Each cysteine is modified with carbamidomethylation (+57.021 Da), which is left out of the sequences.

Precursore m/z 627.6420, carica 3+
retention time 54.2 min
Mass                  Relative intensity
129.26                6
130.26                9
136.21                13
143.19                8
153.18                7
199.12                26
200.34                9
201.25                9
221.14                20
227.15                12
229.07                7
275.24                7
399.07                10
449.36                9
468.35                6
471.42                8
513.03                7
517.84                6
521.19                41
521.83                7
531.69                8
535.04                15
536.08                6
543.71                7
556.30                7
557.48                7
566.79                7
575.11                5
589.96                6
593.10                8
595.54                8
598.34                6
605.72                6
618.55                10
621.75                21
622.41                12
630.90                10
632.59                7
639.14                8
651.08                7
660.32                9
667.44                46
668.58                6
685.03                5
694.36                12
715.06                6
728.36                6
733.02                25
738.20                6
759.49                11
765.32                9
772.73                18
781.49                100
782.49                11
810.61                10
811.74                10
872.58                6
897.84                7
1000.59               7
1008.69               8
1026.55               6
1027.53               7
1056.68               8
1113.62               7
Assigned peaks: 694.36: y6 | 765.32: y7 +A | 1056.68: y10 +GPH | 1113.62: y11 +G | 557.48: y11++ | 639.14: y12++ +Y | 667.44: y13++ +G | 733.02: y14++ +M | 781.49: y15++ +P | 521.19: y15+++ | 221.14: b2 +YG | 399.07: b4-H2O | 621.75: prec-H2O+++
Assignment: YGVPMGYGGPHAAYLATR (99%)
Modified residues: none
Matched intensity: 42%
Bond coverage: 9 of 17
Observed mass: 1879.904 Da
Order taken from the database: Y1-G2, G9-H11, A13-R18

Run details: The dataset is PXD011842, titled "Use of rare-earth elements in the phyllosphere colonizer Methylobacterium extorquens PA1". In terms of species, the sample is from Methylorubrum extorquens PA1. Sample conditions: strain: PA1; material: bacterial cells; setting: in planta (Arabidopsis thaliana phyllosphere). Enzyme used for proteolysis: trypsin. Precursors were fragmented using HCD; instrument: Orbitrap Fusion. The fragment scans are low resolution (about ±0.5 m/z).